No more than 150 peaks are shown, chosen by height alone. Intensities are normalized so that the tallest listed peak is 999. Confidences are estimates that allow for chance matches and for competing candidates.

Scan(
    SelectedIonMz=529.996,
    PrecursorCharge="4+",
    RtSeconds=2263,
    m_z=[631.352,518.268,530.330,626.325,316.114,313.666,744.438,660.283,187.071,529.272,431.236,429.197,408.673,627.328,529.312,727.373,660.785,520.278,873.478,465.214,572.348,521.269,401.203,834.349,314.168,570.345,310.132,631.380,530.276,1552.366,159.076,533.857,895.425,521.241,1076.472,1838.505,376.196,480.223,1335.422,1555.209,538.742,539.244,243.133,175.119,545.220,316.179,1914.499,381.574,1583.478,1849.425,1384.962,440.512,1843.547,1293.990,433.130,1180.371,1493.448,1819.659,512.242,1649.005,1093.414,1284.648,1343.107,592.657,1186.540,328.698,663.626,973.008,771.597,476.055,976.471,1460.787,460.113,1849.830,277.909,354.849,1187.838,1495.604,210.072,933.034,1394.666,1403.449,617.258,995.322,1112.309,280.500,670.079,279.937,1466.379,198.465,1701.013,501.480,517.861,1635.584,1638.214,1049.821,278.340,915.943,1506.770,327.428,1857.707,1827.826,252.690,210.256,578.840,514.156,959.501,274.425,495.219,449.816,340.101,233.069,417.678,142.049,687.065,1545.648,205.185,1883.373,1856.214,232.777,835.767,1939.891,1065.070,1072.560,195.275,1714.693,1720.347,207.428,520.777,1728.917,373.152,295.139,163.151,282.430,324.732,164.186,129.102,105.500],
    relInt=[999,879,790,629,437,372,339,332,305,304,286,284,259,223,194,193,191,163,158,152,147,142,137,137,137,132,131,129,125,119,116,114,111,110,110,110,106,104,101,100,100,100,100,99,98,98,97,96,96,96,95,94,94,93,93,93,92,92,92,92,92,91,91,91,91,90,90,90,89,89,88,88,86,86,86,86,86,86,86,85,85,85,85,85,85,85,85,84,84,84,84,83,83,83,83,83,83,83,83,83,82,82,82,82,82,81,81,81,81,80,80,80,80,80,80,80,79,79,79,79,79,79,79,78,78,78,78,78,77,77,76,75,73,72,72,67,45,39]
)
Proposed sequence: ASHDHAAGSIEQDATPPQER (very likely, 90%)
PTMs: none | Calculated mass: 2115.9570 Da | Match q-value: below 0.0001 | Source protein: Sucrose phosphatase-like domain-containing protein (CHLRE_09g396500v5, A0A2K3DD66) | Position in protein: 115-134 | Protein's organism: Chlamydomonas reinhardtii | Measured neutral mass: 2115.955 Da
Fragment ions:
- b2, 159.076
- y1, 175.119
- b6^2, 310.132
- y5^2, 313.666
- y5^2 13C, 314.168
- b9-18^2, 408.673
- b9^2, 417.678
- b10-18^2, 465.214
- y4-17, 512.242
- b11^2, 538.742
- b11^2 13C, 539.244
- y5, 626.325
- y5 13C, 627.328
- b13^2, 660.283
- b13^2 13C, 660.785
- y6, 727.373
- b9, 834.349
- y8-18, 895.425
- b11, 1076.472
Probably co-isolated: GEEIISGAQR/2 at m/z 530.27, with b2 187.071, b3 316.114, b4 429.197, y4 431.236, y5 518.268, y6 631.352, y7 744.438, y8 873.478

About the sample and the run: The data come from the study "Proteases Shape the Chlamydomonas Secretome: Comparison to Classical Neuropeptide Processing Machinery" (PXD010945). Sample: Chlamydomonas reinhardtii. Sample details: material: soluble secretome of mating gametes; extract: SDS-PAGE gel slice, tryptic digest. Proteolysis: trypsin. These spectra were measured on Orbitrap Fusion.